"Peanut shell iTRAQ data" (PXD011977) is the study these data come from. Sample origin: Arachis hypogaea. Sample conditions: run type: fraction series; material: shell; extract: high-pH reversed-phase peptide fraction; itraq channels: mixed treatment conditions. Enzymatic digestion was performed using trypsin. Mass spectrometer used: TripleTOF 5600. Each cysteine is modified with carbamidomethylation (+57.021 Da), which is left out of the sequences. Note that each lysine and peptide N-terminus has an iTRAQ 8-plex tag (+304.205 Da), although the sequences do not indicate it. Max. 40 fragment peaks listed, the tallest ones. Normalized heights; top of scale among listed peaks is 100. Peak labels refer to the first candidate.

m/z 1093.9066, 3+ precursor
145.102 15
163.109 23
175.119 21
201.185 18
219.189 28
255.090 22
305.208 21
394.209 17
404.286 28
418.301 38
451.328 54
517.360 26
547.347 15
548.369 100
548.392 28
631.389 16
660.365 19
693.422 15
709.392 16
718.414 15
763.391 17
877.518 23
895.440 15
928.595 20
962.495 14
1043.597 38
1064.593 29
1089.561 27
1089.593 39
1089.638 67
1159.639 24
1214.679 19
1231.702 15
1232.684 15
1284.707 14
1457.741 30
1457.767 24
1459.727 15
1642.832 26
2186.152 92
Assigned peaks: 305.208 tag ion, 404.286 b(1), 517.360 b(2), 548.369 y(2), 877.518 y(5), 928.595 b(6), 1043.597 b(7), 1089.593 y(7), 1214.679 b(9), 1231.702 y(9), 1457.741 b(12)
Suggested sequence: VINSPIDNGADGIAFFIAAPDSEIPK - 90%
Elemental formula: C135[13C]14H235N35[15N]2O45
Residues whose order the peaks leave open: N3-I6, N8-G9, A10-G12, I13-I17, P20-D21, S22-I24, P25-K26